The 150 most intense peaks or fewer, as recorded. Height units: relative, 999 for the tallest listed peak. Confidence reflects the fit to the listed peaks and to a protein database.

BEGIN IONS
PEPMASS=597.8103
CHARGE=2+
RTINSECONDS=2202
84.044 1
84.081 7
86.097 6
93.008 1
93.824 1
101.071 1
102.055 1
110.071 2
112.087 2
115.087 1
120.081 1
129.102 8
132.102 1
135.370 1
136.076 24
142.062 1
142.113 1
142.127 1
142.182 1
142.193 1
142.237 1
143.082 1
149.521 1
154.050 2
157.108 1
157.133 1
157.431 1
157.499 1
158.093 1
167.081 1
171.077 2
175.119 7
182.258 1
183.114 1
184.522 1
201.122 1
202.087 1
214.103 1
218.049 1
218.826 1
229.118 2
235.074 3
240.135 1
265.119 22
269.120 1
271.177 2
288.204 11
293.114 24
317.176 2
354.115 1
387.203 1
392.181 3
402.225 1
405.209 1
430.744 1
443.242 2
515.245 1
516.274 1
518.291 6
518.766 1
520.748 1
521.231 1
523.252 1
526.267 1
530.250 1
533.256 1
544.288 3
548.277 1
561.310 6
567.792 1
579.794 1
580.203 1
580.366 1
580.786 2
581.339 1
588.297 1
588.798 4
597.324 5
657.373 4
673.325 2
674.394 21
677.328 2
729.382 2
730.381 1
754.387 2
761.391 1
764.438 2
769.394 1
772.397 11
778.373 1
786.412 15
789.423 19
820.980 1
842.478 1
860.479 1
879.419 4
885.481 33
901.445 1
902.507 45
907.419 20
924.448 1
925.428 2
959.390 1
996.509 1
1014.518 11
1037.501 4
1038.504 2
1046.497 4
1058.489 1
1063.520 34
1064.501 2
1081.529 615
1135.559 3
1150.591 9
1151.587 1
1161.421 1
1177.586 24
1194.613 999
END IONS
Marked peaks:
132.102 y1+ +I
288.204 y2+ +R
518.291 y4+ +TE
674.394 y5+ +R
402.225 y6++ +E
902.507 y7+ +V
516.274 y8++ +E
293.114 b2+ +YE
392.181 b3+ +V
677.328 b5+ +ER
778.373 b6+ +T
907.419 b7+ +E
1063.520 b8+ +R
271.177 y2-NH3+
657.373 y5-NH3+
786.412 y6-NH3+
885.481 y7-NH3+
443.242 y7-NH3++
1014.518 y8-NH3+
1046.497 b8-NH3+
265.119 a2+
879.419 a7+
1194.613 precursor+
84.044 imm. E-H2O
86.097 imm. L/I
102.055 imm. E
112.087 imm. R-NH3
136.076 imm. Y
First choice: YEVERTERI, probability 90%
Molecular formula: C51H83N15O18; Calculated mass: 1193.6041 Da; Intensity explained: 62%; Neutral mass: 1193.606 Da

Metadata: The sample is from Homo sapiens. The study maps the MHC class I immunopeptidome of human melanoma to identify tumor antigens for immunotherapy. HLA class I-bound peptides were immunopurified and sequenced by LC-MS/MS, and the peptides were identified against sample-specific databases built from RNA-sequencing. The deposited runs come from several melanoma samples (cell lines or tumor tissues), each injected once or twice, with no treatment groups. Sample conditions: extract: MHC class I immunoprecipitated peptides. No protease was added before measurement. Instrument used: orbitrap.